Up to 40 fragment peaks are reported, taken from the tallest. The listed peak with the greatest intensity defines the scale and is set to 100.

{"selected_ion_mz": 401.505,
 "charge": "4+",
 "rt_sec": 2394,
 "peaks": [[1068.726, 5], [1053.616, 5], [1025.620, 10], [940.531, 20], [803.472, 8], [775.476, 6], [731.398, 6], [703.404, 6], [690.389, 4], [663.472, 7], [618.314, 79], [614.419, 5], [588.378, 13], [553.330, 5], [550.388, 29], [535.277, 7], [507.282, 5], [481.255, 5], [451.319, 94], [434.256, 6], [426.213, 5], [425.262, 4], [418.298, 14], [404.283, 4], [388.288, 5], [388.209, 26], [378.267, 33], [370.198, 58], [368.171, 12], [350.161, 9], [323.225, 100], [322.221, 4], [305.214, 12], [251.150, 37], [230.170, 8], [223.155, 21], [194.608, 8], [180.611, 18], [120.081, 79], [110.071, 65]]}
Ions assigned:
y1: 451.319
y2: 550.388
y3: 663.472
b5: 940.531
b6: 1053.616
a6: 1025.620
immonium H: 110.071
immonium F: 120.081
tag ion: 305.214
Best match: [+304.2071]-HLHFTLVK[+304.2071]
Match confidence: 90%
PTMs: a TMTpro tag on the N-terminus and a TMTpro tag on K8
Formula: C64[13C]14H125N15[15N]4O16
Matched intensity: 38%
Bond coverage: 3 of 7

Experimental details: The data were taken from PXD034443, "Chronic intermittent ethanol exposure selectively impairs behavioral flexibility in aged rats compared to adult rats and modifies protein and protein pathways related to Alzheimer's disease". The specimen is from Rattus norvegicus. Sample details: material: hippocampus; time: young adult (8 weeks old at start); tmt mix: ethanol gavage and water gavage rats; fraction: 17. Cleaved with trypsin. The mass spectrometer used for acquisition was Q Exactive HF.